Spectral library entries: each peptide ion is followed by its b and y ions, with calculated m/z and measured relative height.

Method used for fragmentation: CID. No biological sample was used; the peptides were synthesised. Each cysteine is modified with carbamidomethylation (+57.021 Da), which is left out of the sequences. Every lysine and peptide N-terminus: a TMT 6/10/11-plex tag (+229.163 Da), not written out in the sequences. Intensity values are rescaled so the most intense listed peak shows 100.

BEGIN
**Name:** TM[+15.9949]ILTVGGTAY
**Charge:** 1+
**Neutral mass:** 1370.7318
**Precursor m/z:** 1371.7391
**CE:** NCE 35
478.253[7](b2)  591.337[16](b3)  704.421[41](b4)  781.409[1](y8)  805.469[51](b5)
904.538[100](b6)  961.559[34](b7)  1018.580[27](b8)  1041.529[1](y10)  1119.628[71](b9)
1190.665[82](b10)
END

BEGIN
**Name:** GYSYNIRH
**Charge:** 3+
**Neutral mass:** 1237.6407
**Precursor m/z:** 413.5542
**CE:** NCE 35
156.077[17](y1)  156.593[3](y2++)  213.135[6](y3++)  270.156[18](y4++)  287.192[3](b1)
312.178[20](y2)  351.688[19](y5++)  395.204[3](y6++)  425.262[23](y3)  450.255[11](b2)
476.735[1](y7++)  537.287[54](b3)  539.305[50](y4)  542.293[100](b7++)  700.350[15](b4)
702.368[4](y5)  814.393[8](b5)
END

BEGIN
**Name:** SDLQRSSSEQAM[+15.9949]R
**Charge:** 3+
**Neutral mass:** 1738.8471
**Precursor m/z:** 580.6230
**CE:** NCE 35
432.229[80](b2)  545.313[20](b3)  610.309[60](b9++)  654.820[100](y11++)  674.339[40](b10++)
709.857[40](b11++)
END

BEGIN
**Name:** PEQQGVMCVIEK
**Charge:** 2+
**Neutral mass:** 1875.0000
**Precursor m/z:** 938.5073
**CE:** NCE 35
376.276[74](y1)  456.266[63](b2)  504.775[3](y6++)  505.318[62](y2)  582.820[1](y8++)
584.324[49](b3)  618.402[53](y3)  710.878[1](y10++)  712.383[62](b4)  717.471[28](y4)
769.404[53](b5)  868.473[88](b6)  877.501[51](y5)  999.513[57](b7)  1008.542[94](y6)
1107.610[20](y7)  1159.544[42](b8)  1164.632[100](y8)  1258.612[55](b9)  1292.690[27](y9)
1371.696[60](b10)  1420.749[38](y10)  1500.739[70](b11)  1549.792[9](y11)
END

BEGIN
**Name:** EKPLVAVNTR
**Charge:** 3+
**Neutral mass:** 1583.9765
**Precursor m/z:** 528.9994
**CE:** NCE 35
175.119[5](y1)  276.167[2](y2)  330.195[1](y6++)  359.213[54](b1)  386.737[1](y7++)
390.210[2](y3)  407.265[6](b3++)  463.807[18](b4++)  489.278[5](y4)  513.342[1](b5++)
548.860[34](b6++)  560.315[19](y5)  598.394[16](b7++)  613.893[20](y9++)  655.416[20](b8++)
659.383[14](y6)  705.940[13](b9++)  716.471[100](b2)  772.468[4](y7)  869.520[33](y8)
926.608[1](b4)  1025.676[1](b5)  1096.713[1](b6)
END

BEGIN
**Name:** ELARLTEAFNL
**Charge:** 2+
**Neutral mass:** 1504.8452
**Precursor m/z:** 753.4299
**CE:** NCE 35
246.145[1](y2)  359.213[4](b1)  393.213[1](y3)  457.287[4](b6++)  472.297[3](b2)
517.785[2](y9++)  521.808[16](b7++)  543.334[9](b3)  557.327[13](b8++)  574.327[1](y10++)
593.293[2](y5)  630.861[35](b9++)  687.883[100](b10++)  694.341[2](y6)  699.435[4](b4)
812.519[2](b5)  913.567[3](b6)  963.526[2](y8)  1034.563[4](y9)  1042.609[5](b7)
1113.646[5](b8)  1147.647[7](y10)  1260.715[6](b9)
END

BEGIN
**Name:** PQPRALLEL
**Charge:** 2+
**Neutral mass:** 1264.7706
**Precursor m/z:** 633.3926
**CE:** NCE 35
354.721[8](b4++)  390.240[4](b5++)  446.782[11](b6++)  455.282[16](b2)  503.324[21](b7++)
552.334[1](b3)  558.350[2](y5)  567.845[100](b8++)  708.435[2](b4)  779.473[1](b5)
811.504[14](y7)  892.557[3](b6)  939.562[2](y8)  1005.641[5](b7)  1134.683[2](b8)
END

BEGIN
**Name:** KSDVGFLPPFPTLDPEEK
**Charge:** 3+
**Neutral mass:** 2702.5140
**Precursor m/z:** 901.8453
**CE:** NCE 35
376.276[2](y1)  395.247[3](b3++)  473.292[3](b5++)  505.318[1](y2)  546.826[8](b6++)
579.316[3](y8++)  603.368[26](b7++)  651.895[8](b8++)  700.421[1](b9++)  701.377[3](y10++)
731.414[22](y4)  749.903[100](y11++)  773.955[15](b10++)  789.487[2](b3)  806.445[3](y12++)
846.441[5](y5)  873.006[3](b12++)  879.979[2](y13++)  929.548[2](b13++)  959.525[2](y6)
987.061[15](b14++)  1092.645[5](b6)  1157.625[13](y8)  1164.630[1](b17++)  1205.729[53](b7)
1401.746[6](y10)  1498.799[12](y11)  1546.903[3](b10)
END

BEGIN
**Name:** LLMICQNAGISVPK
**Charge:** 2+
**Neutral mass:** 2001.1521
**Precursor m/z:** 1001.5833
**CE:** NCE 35
343.254[8](b1)  376.276[22](y1)  456.338[14](b2)  473.328[100](y2)  572.397[10](y3)
587.379[47](b3)  659.429[21](y4)  700.463[64](b4)  708.398[2](y11++)  772.513[10](y5)
773.918[4](y12++)  829.534[18](y6)  830.460[12](y13++)  860.494[12](b5)  900.572[11](y7)
988.552[9](b6)  1014.615[5](y8)  1102.595[15](b7)  1142.673[7](y9)  1173.632[19](b8)
1230.654[13](b9)  1302.704[18](y10)  1343.738[28](b10)  1415.788[9](y11)  1430.770[15](b11)
1529.838[16](b12)  1546.828[6](y12)  1626.891[5](b13)  1659.912[7](y13)
END

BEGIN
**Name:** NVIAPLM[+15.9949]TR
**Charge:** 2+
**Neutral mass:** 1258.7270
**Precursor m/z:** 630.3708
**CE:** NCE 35
344.213[40](b1)  443.282[60](b2)  556.366[100](b3)  704.376[40](y6)  817.460[60](y7)
837.540[20](b6)  916.528[20](y8)
END